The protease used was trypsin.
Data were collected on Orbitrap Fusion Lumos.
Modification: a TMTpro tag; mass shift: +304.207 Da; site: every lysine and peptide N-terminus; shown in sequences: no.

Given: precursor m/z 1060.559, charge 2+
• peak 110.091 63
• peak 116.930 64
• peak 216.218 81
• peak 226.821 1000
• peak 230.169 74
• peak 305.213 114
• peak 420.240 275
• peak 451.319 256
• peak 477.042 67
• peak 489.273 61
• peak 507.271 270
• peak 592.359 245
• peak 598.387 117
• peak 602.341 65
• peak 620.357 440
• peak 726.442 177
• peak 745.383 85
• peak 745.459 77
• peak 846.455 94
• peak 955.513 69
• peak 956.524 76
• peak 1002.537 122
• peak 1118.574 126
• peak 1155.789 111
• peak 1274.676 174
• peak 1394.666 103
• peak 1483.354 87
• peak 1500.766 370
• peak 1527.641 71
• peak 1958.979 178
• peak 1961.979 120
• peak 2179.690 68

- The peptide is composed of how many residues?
  Peptide length = 13 residues.

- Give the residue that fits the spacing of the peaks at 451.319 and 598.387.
  The spacing of 147.068 matches phenylalanine (F), whose residue mass is 147.068.

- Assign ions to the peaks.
  451.32 y1, 598.39 y2, 726.44 y3, 955.51 y5, 1118.57 y6, 1274.68 y8, 1500.77 y10, 420.24 b1, 507.27 b2, 620.36 b3, 846.46 b5, 1002.54 b7, 1394.67 b10, 602.34 b3-18, 592.36 a3, 305.21 intact tag, 956.52 y5 13C

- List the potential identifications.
  DSLPEGVYNDQFK
Confidence: high
Close rivals: -

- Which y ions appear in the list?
  y1, y2, y3, y5, y6, y8 and y10.

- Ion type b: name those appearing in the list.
  b1, b2, b3, b5, b7 and b10.